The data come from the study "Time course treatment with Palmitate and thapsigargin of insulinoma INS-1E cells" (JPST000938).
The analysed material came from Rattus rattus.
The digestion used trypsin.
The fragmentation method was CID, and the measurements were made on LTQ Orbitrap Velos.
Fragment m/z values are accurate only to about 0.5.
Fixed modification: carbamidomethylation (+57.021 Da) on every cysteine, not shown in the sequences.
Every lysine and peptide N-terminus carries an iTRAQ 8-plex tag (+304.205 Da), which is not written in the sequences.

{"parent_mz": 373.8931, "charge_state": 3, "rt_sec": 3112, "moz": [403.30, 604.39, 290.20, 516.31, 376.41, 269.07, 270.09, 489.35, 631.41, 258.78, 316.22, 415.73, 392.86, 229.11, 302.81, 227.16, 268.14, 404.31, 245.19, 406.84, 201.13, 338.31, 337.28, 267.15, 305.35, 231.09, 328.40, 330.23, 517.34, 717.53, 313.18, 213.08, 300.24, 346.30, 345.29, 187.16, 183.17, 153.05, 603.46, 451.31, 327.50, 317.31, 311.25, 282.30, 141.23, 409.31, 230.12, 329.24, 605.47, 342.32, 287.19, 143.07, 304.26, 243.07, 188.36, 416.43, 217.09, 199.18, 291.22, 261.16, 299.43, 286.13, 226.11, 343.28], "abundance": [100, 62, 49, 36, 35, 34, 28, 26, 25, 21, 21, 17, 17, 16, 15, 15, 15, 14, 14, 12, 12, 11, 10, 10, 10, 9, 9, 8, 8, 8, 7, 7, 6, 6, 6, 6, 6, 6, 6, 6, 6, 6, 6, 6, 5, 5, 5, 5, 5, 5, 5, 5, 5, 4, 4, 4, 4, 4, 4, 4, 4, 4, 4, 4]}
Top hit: ALDLLDR
Reliability: 0.45
Competing matches: AIDILDR 0.45; LADLVER 0.05
Measured neutral mass: 1118.657 Da
Explained peaks, taking the likeliest candidate:
  403.30 y3
  604.39 b3
  290.20 y2
  516.31 y4
  376.41 b1
  489.35 b2
  631.41 y5
  258.78 y4(2+)
  316.22 y5(2+)
  415.73 b5(2+)
  404.31 y3 13C
  406.84 b5-H2O(2+)
  517.34 y4 13C
  717.53 b4
  605.47 b3 13C